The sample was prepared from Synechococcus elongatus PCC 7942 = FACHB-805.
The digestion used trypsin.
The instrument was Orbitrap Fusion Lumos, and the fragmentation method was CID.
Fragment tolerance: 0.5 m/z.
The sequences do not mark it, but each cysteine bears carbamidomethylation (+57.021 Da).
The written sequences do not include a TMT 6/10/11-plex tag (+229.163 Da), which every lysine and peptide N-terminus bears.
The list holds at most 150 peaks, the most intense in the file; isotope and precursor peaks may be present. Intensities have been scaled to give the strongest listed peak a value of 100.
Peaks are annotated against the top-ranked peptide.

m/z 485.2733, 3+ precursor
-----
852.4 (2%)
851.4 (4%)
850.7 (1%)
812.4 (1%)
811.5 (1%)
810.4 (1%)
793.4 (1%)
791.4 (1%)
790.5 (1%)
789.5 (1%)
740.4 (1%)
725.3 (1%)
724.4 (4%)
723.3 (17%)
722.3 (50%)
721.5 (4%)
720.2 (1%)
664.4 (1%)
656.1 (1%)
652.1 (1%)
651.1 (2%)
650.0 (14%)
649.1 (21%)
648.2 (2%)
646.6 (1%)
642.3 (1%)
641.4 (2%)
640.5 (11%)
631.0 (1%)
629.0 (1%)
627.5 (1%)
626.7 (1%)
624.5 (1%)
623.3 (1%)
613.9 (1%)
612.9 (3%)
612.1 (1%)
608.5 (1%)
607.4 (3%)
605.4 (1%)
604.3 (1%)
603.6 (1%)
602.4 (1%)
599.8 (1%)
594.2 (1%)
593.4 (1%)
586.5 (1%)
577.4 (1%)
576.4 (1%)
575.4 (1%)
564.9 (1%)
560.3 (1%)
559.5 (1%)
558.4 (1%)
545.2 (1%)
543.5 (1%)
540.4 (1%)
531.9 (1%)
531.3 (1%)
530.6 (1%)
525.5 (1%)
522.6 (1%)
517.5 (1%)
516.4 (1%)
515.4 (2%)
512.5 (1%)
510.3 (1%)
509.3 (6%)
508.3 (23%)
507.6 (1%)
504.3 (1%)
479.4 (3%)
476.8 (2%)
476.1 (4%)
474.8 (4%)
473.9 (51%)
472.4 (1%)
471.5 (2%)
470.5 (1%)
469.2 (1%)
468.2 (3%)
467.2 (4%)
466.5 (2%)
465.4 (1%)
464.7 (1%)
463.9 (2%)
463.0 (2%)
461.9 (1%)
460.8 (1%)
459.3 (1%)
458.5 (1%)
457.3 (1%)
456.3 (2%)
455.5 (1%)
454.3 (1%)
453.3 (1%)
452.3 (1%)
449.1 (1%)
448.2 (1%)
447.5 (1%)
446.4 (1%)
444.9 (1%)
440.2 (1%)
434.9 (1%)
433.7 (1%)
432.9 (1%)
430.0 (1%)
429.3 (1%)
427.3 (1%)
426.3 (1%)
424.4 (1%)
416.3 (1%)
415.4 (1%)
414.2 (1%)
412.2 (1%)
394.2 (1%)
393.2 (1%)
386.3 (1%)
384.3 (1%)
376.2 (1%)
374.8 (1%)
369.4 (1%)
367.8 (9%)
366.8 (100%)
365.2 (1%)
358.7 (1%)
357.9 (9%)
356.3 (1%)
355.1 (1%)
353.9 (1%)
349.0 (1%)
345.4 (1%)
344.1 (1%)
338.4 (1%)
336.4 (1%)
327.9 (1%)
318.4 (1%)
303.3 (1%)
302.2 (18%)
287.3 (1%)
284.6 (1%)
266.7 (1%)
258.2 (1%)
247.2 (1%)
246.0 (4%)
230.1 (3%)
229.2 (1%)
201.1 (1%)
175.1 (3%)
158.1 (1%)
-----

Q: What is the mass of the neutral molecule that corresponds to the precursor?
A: Subtract 1.00728 from the m/z and multiply the result by 3: 1452.798 Da.

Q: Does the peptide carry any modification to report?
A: Negative.

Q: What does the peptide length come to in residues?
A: Number of residues: 8.

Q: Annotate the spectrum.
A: 175.1 is y1 +R; 302.2 is y3(2+) +AK; 366.8 is y4(2+) +E; 473.9 is y6(2+) +VD; 508.3 is b2 +YD; 607.4 is b3 +V; 722.3 is b4 +D; 851.4 is b5 +E; 640.5 is b7(2+) +AK; 357.9 is y4-H2O(2+); 479.4 is parent-H2O(3+); 509.3 is b2 13C; 608.5 is b3 13C; 723.3 is b4 13C; 852.4 is b5 13C

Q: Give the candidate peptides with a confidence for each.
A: {"YDVDEAKR": "99%"}